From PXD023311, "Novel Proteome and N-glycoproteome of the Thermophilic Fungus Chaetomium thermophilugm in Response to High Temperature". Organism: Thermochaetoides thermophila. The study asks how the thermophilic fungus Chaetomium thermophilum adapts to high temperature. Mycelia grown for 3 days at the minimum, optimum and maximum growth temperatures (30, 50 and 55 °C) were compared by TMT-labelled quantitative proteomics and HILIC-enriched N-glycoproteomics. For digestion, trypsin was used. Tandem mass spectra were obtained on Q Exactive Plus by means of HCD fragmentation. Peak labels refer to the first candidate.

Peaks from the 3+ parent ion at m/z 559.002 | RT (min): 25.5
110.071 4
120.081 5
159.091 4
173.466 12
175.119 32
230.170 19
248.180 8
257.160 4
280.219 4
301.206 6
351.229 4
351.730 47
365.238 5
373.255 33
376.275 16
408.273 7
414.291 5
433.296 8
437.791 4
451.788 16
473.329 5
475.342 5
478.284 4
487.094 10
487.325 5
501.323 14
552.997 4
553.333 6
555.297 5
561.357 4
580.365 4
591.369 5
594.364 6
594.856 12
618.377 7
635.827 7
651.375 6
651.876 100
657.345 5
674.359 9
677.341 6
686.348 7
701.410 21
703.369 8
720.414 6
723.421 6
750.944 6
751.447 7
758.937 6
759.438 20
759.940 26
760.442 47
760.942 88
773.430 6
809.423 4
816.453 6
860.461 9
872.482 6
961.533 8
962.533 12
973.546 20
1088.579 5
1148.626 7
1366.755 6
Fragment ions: y1 +R at 175.119 | y3 +VV at 373.255 | y5 +WD at 674.359 | y6 +V at 773.430 | y7 +S at 860.461 | y8 +L at 973.546 | y9 +D at 1088.579 | b2^2 +[+229.1629]-K[+229.1629]D at 351.730 | b3^2 +L at 408.273 | b4^2 +S at 451.788 | b5^2 +V at 501.323 | b6^2 +W at 594.364 | b7^2 +D at 651.876 | b8^2 +V at 701.410 | b9^2 +V at 750.944 | y2-17 at 257.160 | precursor-18^3 at 552.997 | W immonium at 159.091 | tag ion at 230.170 | precursor-18^3 13C at 553.333 | b9^2 13C at 751.447
Sequences that fit:
- [+229.1629]-K[+229.1629]DLSVWDVVR (very high)
PTMs: a TMT 6/10/11-plex tag on the N-terminus and a TMT 6/10/11-plex tag on K1 | Matched intensity: 46% | Backbone bonds with an ion: 9 of 9 | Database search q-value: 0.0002 | Source protein: beta-glucosidase (CTHT_0065450, G0SG87) | Location: 794-803 | Precursor neutral mass: 1673.984 Da | Residues whose order the peaks leave open: none